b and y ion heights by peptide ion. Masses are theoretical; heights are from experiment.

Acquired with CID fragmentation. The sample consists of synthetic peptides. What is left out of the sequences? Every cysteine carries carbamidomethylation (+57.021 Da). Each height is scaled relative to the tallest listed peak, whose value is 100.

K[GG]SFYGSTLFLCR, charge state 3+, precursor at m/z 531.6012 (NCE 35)
m/z=175.119, relInt=2, ann=y1
m/z=298.155, relInt=17, ann=y4²⁺
m/z=330.177, relInt=1, ann=b2
m/z=335.150, relInt=17, ann=y2
m/z=354.697, relInt=12, ann=y5²⁺
m/z=392.685, relInt=2, ann=b6²⁺
m/z=405.221, relInt=4, ann=y6²⁺
m/z=443.209, relInt=7, ann=b7²⁺
m/z=448.234, relInt=42, ann=y3
m/z=477.246, relInt=5, ann=b3
m/z=499.751, relInt=56, ann=b8²⁺
m/z=573.285, relInt=39, ann=b9²⁺
m/z=595.302, relInt=100, ann=y4
m/z=629.827, relInt=10, ann=b10²⁺
m/z=632.313, relInt=2, ann=y10²⁺
m/z=640.309, relInt=2, ann=b4
m/z=675.829, relInt=1, ann=y11²⁺
m/z=697.330, relInt=3, ann=b5
m/z=708.386, relInt=10, ann=y5
m/z=709.842, relInt=7, ann=b11²⁺
m/z=784.362, relInt=3, ann=b6
m/z=809.434, relInt=1, ann=y6
m/z=885.410, relInt=9, ann=b7
m/z=998.494, relInt=6, ann=b8

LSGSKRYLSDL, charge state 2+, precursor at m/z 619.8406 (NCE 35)
m/z=201.123, relInt=3, ann=b2
m/z=247.129, relInt=2, ann=y2
m/z=334.161, relInt=2, ann=y3
m/z=396.722, relInt=2, ann=b7²⁺
m/z=447.245, relInt=1, ann=y4
m/z=453.264, relInt=6, ann=b8²⁺
m/z=473.272, relInt=3, ann=b5
m/z=491.272, relInt=2, ann=y8²⁺
m/z=496.780, relInt=6, ann=b9²⁺
m/z=519.783, relInt=22, ann=y9²⁺
m/z=554.293, relInt=100, ann=b10²⁺
m/z=563.299, relInt=90, ann=y10²⁺
m/z=610.308, relInt=23, ann=y5
m/z=629.373, relInt=3, ann=b6
m/z=766.409, relInt=8, ann=y6
m/z=792.436, relInt=8, ann=b7
m/z=894.504, relInt=3, ann=y7
m/z=905.520, relInt=9, ann=b8
m/z=981.536, relInt=2, ann=y8
m/z=1038.558, relInt=6, ann=y9
m/z=1107.579, relInt=2, ann=b10
m/z=1125.590, relInt=2, ann=y10

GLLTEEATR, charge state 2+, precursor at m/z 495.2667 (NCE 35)
m/z=171.113, relInt=11, ann=b2
m/z=175.119, relInt=5, ann=y1
m/z=276.167, relInt=16, ann=y2
m/z=284.197, relInt=26, ann=b3
m/z=347.204, relInt=13, ann=y3
m/z=353.672, relInt=1, ann=y6²⁺
m/z=385.245, relInt=24, ann=b4
m/z=410.214, relInt=74, ann=y7²⁺
m/z=466.756, relInt=2, ann=y8²⁺
m/z=476.246, relInt=29, ann=y4
m/z=514.287, relInt=11, ann=b5
m/z=605.289, relInt=46, ann=y5
m/z=643.330, relInt=7, ann=b6
m/z=706.337, relInt=100, ann=y6
m/z=714.367, relInt=11, ann=b7
m/z=815.415, relInt=7, ann=b8
m/z=819.421, relInt=40, ann=y7

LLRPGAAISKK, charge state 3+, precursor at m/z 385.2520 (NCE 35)
m/z=147.113, relInt=5, ann=y1
m/z=192.142, relInt=1, ann=b3²⁺
m/z=227.175, relInt=7, ann=b2
m/z=238.166, relInt=13, ann=y4²⁺
m/z=269.179, relInt=2, ann=b5²⁺
m/z=273.684, relInt=16, ann=y5²⁺
m/z=275.208, relInt=2, ann=y2
m/z=304.698, relInt=17, ann=b6²⁺
m/z=309.203, relInt=3, ann=y6²⁺
m/z=340.216, relInt=29, ann=b7²⁺
m/z=362.240, relInt=47, ann=y3
m/z=396.758, relInt=13, ann=b8²⁺
m/z=440.274, relInt=3, ann=b9²⁺
m/z=464.290, relInt=100, ann=y9²⁺
m/z=475.324, relInt=33, ann=y4
m/z=520.832, relInt=68, ann=y10²⁺
m/z=537.351, relInt=4, ann=b5
m/z=546.361, relInt=10, ann=y5
m/z=608.388, relInt=22, ann=b6
m/z=679.425, relInt=31, ann=b7
m/z=771.472, relInt=1, ann=y8
m/z=792.509, relInt=4, ann=b8
m/z=879.541, relInt=2, ann=b9